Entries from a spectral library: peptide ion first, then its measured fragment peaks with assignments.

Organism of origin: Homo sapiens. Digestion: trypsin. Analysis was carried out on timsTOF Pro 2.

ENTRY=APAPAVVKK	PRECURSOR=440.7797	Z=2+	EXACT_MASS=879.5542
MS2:
641.430: 100 (y(6))
712.467: 69 (y(7))
880.558: 66 (prec)
405.267: 26 (y(8)^2)
809.519: 21 (y(8))
544.385: 14 (y(5))
606.347: 11 (b(7))
241.138: 4
408.249: 4
374.271: 4 (y(3))
311.204: 4
871.498: 3
712.582: 3
275.205: 3 (y(2))
810.640: 2
363.803: 2
497.339: 2
473.348: 2 (y(4))
794.404: 2
526.370: 2
571.306: 2
355.231: 2
432.278: 2 (prec-NH3^2)
428.685: 2
736.246: 2
623.422: 2
584.373: 2
507.288: 2 (b(6))
949.668: 2
396.258: 2
359.209: 2 (b(8)-NH3^2)
338.623: 1
268.165: 1 (int(PAV))
665.420: 1
734.455: 1 (b(8))
647.296: 1
695.480: 1
715.471: 1
367.232: 1 (int(PAVV))
551.356: 1
650.310: 1
312.218: 1
567.370: 1
543.231: 1
Confidence: confident

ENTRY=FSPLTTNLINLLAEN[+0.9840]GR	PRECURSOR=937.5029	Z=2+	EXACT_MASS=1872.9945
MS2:
1639.892: 100 (y(15))
1875.024: 46
1540.888: 26
1855.959: 26
1429.756: 23 (y(13))
1622.895: 21 (y(15)-NH3)
1000.532: 18 (y(9))
887.465: 18 (y(8))
1641.908: 14
547.246: 13 (y(5))
990.526: 13
660.335: 11 (y(6))
1227.661: 11 (y(11))
874.454: 10 (b(8))
1837.959: 9
1328.713: 9 (y(12))
889.460: 8
1726.972: 7
951.396: 7
772.407: 6
1295.660: 6
704.372: 6
1113.622: 5 (y(10))
927.986: 5
546.297: 5 (b(5))
821.050: 5
1804.984: 5
654.351: 4
886.484: 4
312.194: 4
339.176: 4
528.283: 4 (b(5)-H2O)
744.365: 4 (b(7)-NH3)
963.554: 4
897.468: 4
359.157: 4
872.496: 3
1202.694: 3
1474.676: 3
544.320: 3
798.937: 3
517.273: 3
821.959: 3
858.467: 3
921.476: 3
215.116: 3 (y(2)-NH3)
417.244: 3
987.549: 3 (b(9))
442.236: 3
1093.661: 3
930.444: 3
547.847: 3
1111.080: 3
629.330: 3 (b(6)-H2O)
1552.826: 3
1641.826: 3
802.928: 3
1215.670: 3
1473.673: 3
1104.616: 3
789.370: 2
772.009: 2
475.218: 2
1878.033: 2
Confidence: probable